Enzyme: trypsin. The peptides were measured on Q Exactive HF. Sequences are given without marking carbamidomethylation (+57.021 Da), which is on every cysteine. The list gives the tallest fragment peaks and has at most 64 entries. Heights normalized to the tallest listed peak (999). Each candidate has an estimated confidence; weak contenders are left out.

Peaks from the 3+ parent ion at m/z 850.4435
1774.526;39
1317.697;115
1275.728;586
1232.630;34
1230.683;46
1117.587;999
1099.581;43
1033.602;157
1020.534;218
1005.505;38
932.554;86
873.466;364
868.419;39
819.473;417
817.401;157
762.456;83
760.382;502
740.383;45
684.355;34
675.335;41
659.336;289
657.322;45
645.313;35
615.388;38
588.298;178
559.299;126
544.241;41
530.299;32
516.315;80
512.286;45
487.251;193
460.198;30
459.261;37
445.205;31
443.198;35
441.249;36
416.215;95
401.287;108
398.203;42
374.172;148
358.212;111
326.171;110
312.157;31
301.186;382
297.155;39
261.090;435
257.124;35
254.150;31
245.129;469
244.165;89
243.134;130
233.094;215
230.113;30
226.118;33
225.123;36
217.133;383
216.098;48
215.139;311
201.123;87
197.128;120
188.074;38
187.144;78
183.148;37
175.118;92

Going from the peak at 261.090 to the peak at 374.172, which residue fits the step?
The match is leucine or isoleucine (L/I): gap 113.082, residue mass 113.084.

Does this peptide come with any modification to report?
No modification to report.

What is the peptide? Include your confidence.
MELSTLTQTNISLPFITATADGPK - 0.99

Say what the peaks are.
187.144  int. TL-CO
197.128  int. TL-H2O
201.123  int. LS
215.139  int. TL
216.098  int. TN
217.133  int. PF-CO
225.123  int. EL-H2O
230.113  int. TQ
233.094  a2
243.134  int. EL
244.165  y2
245.129  int. PF
261.090  b2
301.186  y3
358.212  int. LPF
374.172  b3
398.203  y4-H2O
416.215  y4
443.198  b4-H2O
445.205  int. TQTN
459.261  int. PFIT
487.251  y5
530.299  int. PFITA
544.241  b5-H2O
559.299  y11++
588.298  y6
657.322  b6-H2O
659.336  y7
675.335  b6
760.382  y8
873.466  y9
1020.534  y10
1099.581  y11-H2O
1117.587  y11
1230.683  y12
1232.630  b11
1317.697  y13

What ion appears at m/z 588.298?
You are looking at y6 at m/z 588.298, which corresponds to the last 6 residues (TADGPK), charge 1+.